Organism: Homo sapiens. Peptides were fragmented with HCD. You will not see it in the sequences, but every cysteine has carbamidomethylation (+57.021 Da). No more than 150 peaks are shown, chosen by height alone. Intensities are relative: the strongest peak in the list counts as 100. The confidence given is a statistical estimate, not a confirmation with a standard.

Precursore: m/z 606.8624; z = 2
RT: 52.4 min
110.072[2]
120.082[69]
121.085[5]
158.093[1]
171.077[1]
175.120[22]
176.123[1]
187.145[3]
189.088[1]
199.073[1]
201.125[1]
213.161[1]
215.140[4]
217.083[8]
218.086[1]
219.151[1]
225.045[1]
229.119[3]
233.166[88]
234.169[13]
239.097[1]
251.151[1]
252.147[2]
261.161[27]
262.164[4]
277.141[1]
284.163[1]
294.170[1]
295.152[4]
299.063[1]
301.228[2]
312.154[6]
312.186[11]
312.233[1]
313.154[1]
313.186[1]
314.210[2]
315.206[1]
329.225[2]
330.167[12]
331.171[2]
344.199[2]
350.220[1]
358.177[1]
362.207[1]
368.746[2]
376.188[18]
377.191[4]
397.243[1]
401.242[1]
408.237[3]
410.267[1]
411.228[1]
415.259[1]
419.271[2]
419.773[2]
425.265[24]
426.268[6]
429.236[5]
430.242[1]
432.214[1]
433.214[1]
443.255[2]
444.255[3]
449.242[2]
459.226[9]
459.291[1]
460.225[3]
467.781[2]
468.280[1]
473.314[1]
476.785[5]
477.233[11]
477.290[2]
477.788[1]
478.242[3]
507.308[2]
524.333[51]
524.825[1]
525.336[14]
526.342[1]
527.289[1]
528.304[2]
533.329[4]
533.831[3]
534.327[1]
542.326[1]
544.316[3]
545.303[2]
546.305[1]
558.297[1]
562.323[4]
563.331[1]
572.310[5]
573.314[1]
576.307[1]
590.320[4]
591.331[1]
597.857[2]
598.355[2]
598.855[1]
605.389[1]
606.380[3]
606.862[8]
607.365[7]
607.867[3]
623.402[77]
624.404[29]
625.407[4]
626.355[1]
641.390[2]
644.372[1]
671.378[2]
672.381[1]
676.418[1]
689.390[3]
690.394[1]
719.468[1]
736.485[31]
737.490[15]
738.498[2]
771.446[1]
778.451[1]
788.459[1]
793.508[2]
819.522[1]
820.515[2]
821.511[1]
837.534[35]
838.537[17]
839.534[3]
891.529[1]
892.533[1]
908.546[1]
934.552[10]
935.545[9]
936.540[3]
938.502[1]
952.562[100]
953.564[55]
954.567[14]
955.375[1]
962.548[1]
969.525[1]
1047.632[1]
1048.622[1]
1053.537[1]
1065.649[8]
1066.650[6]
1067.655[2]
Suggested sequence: FLDTLVVLHR [0.99]
Modified residues: none | Precursor mass error: +6.3 ppm | Intensity explained: 91% | Observed mass: 1211.710 Da | Residues whose order the peaks leave open: L8-H9
Fragment matches: y1 175.120; y3 425.265; y4 524.333; y5 623.402; y6 736.485; y6^2+ 368.746; y7 837.534; y7^2+ 419.271; y8 952.562; y8^2+ 476.785; y9 1065.649; y9^2+ 533.329; b2 261.161; b3 376.188; b4 477.233; b5 590.320; b6 689.390; b7 788.459; y1-NH3 158.093; y2-H2O 294.170; y2-NH3 295.152; y3-NH3 408.237; y4-NH3 507.308; y7-H2O 819.522; y7-NH3 820.515; y7-H2O^2+ 410.267; y8-H2O 934.552; y8-H2O^2+ 467.781; y9-H2O 1047.632; y9-NH3 1048.622; b3-H2O 358.177; b4-H2O 459.226; b5-H2O 572.310; b6-H2O 671.378; a2 233.166; a4 449.242; a5 562.323; precursor-H2O^2+ 597.857; precursor^2+ 606.862; internal TL-CO 187.145; internal DT-CO 189.088; internal DT-H2O 199.073; internal LD-CO 201.125; internal LV 213.161; internal TL 215.140; internal DT 217.083; internal LD 229.119; internal LH 251.151; internal LVV 312.233; internal TLV 314.210; internal LDT 330.167; internal VLH 350.220; internal DTLV 429.236; internal LDTL 443.255; imm(H) 110.072; imm(F) 120.082; imm(F) isotope 121.085; y1 isotope 176.123; internal DT isotope 218.086; a2 isotope 234.169; b2 isotope 262.164; internal LDT isotope 331.171; b3 isotope 377.191; y7^2+ isotope 419.773; y3 isotope 426.268; internal DTLV isotope 430.242; b4-H2O isotope 460.225; y8-H2O^2+ isotope 468.280; y8^2+ isotope 477.290; y8^2+ 2nd isotope 477.788; y4 isotope 525.336; y4 2nd isotope 526.342; y9^2+ isotope 533.831; y9^2+ 2nd isotope 534.327; a5 isotope 563.331; b5-H2O isotope 573.314; precursor-H2O^2+ isotope 598.355; precursor-H2O^2+ 2nd isotope 598.855; precursor^2+ isotope 607.365; precursor^2+ 2nd isotope 607.867; y5 isotope 624.404; y5 2nd isotope 625.407; b6-H2O isotope 672.381; b6 isotope 690.394; y6 isotope 737.490; y6 2nd isotope 738.498; y7-NH3 isotope 821.511; y7 isotope 838.537; y7 2nd isotope 839.534; y8 isotope 953.564; y8 2nd isotope 954.567; y9 isotope 1066.650; y9 2nd isotope 1067.655